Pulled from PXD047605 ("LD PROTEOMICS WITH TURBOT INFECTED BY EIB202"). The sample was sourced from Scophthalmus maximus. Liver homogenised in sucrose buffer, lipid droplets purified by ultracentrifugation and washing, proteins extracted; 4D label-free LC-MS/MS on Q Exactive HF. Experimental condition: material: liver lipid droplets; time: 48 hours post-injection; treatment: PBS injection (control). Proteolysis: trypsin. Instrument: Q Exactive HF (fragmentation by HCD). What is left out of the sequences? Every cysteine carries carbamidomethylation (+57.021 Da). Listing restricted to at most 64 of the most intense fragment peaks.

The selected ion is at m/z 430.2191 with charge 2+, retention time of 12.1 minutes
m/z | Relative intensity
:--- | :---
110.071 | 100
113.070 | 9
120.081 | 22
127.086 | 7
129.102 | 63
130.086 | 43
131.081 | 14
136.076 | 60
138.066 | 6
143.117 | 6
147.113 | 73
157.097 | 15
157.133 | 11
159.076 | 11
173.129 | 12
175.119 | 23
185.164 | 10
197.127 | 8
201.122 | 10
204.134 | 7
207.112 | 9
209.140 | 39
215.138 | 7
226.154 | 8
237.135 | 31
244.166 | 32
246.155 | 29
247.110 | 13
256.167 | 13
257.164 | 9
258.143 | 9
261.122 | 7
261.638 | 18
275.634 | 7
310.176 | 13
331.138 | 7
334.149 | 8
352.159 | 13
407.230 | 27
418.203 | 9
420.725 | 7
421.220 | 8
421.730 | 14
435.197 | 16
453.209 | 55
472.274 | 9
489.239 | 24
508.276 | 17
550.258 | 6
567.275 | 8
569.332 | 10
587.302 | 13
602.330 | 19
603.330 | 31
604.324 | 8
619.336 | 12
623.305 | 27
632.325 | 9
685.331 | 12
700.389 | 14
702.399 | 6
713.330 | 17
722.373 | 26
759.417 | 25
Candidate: HVDTPYK
Certainty: near certain, 99%
Elemental formula: C39H58N10O12; Monoisotopic mass: 858.4236 Da; Precursor mass error: +0.1 ppm; Intensity explained: 54%; Stretches of unproven order: none
Peak assignments:
mz,ion
110.071,immonium H
129.102,y1-H2O+
130.086,y1-NH3+
136.076,immonium Y
147.113,y1+
209.140,a2+
237.135,b2+
261.122,internal-PY
275.634,b5++
310.176,y2+
334.149,b3-H2O+
352.159,b3+
407.230,y3+
435.197,b4-H2O+
453.209,b4+
508.276,y4+
550.258,b5+
623.305,y5+
685.331,a6+
713.330,b6+
722.373,y6+